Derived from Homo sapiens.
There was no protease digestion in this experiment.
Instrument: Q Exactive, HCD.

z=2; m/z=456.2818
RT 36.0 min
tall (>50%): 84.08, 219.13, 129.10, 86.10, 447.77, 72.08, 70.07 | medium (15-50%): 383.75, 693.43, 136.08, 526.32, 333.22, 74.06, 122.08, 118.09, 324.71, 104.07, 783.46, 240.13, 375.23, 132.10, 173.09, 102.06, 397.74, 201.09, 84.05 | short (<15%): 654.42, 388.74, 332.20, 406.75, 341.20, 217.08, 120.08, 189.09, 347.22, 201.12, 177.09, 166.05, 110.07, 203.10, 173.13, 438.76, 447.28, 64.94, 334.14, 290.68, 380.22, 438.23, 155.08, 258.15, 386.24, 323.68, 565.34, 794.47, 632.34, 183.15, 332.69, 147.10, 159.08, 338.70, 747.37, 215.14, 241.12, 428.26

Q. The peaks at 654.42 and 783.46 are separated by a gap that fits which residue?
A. Spacing 129.04 -> glutamate (E), residue mass 129.04.

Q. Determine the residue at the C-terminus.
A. Valine, i.e. V.

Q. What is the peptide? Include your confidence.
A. KEKPPITV
Confidence in the match: high
Other possibilities: none found

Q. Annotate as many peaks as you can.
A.
- immonium P, 70.07
- immonium V, 72.08
- immonium T, 74.06
- immonium E-H2O, 84.05
- immonium K-NH3, 84.08
- immonium L/I, 86.10
- immonium E, 102.06
- y1, 118.09
- y2-H2O, 201.12
- int. IT, 215.14
- y2, 219.13
- b2-H2O, 240.13
- b2-NH3, 241.12
- b2, 258.15
- b5++, 290.68
- b6-NH3++, 338.70
- b6++, 347.22
- b3, 386.24
- b7-H2O++, 388.74
- b7++, 397.74
- prec-H2O++, 447.28
- prec-NH3++, 447.77
- y5, 526.32
- y6, 654.42
- b6, 693.43
- y7, 783.46
- b7, 794.47

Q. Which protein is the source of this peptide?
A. Phosphoribosyl pyrophosphate synthase-associated protein 1 (PRPSAP1, Q14558), residues 236 to 243 (not unique: other genes encoding it, 1).

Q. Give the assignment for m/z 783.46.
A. That's y7 at m/z 783.46, in other words the last 7 residues (EKPPITV), charge 1+.